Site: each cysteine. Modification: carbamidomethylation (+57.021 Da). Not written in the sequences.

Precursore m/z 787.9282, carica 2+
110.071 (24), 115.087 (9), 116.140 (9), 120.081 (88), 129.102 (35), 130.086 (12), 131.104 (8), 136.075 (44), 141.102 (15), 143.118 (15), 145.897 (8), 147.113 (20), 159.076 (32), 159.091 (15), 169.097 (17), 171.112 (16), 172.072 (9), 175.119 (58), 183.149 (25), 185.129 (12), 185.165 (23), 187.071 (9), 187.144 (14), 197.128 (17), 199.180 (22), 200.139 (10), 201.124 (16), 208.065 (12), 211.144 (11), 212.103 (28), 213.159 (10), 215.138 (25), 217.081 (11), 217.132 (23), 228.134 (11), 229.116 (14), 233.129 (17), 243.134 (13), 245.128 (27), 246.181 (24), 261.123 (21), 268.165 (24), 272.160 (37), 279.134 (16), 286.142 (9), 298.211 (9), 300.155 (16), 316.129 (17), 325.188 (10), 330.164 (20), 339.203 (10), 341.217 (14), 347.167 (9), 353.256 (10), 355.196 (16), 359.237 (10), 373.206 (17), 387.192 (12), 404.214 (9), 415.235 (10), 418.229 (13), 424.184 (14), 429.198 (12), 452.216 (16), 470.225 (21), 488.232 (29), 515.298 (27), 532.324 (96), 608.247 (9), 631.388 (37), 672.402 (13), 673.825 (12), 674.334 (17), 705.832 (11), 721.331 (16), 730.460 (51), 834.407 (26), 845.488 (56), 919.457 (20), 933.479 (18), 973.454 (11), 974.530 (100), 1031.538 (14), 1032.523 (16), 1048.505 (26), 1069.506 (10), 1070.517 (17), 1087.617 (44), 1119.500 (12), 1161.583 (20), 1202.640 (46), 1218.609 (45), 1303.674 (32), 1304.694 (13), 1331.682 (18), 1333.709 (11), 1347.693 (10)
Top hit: TGLTDIEDVVPFIR, 99%
Molecular formula: C71H115N17O23
Calculated monoisotopic mass: 1573.8352 Da
Error: +4.2 ppm
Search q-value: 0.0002
Precursor neutral mass: 1573.842 Da
Order taken from the database: T1-G2, P11-I13
Labelled peaks: 974.530 = y8 | 532.324 = y4 | 120.081 = imm(F) | 175.119 = y1 | 845.488 = y7 | 730.460 = y6 | 1202.640 = y10 | 1087.617 = y9 | 272.160 = b3 | 631.388 = y5 | 159.076 = b2 | 488.232 = b5 | 515.298 = y4-NH3 | 470.225 = b5-H2O | 330.164 = internal LTD | 373.206 = b4 | 355.196 = b4-H2O

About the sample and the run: Enzymatic digestion was performed using trypsin. The measurements used Q Exactive as the mass spectrometer and HCD for fragmentation.